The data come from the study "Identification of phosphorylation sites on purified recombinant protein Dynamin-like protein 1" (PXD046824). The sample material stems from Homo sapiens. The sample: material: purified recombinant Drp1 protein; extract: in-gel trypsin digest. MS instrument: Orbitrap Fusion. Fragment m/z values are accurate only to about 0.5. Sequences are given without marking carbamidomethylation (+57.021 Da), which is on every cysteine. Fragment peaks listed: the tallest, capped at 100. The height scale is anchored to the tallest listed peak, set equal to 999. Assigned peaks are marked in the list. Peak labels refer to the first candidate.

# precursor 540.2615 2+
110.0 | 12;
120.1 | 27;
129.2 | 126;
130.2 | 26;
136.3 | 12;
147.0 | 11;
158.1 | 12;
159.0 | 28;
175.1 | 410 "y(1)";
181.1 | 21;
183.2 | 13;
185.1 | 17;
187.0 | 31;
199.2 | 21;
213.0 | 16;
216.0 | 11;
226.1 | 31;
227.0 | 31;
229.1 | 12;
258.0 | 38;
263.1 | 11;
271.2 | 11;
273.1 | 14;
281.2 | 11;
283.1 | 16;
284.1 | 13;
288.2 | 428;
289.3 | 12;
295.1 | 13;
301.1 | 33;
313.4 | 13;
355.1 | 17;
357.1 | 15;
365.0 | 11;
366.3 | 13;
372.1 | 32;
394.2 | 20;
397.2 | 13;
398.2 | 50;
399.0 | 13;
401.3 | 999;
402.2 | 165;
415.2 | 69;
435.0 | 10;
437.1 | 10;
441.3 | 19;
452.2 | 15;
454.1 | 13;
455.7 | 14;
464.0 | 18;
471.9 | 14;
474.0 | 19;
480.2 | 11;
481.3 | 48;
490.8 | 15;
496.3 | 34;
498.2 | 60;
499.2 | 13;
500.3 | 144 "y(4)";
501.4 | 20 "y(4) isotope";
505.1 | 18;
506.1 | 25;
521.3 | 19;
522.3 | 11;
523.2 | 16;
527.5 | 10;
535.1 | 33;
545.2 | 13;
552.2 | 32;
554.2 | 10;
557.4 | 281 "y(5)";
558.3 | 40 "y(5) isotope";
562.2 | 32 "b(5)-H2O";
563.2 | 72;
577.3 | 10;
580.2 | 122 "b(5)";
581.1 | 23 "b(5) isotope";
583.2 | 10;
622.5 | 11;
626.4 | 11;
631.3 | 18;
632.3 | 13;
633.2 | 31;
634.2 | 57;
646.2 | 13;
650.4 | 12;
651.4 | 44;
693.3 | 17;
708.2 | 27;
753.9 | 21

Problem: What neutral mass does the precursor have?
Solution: 1078.508 Da, where the mass equals 2 times (m/z − 1.00728).

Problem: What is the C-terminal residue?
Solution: The residue is arginine (R).

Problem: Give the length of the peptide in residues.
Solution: Its length is 9 residues.

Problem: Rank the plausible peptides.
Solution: VEIT[Phospho]GPVER
Confidence: 90%

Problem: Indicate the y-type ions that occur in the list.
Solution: y1, y4 and y5.

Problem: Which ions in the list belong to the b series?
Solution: b5.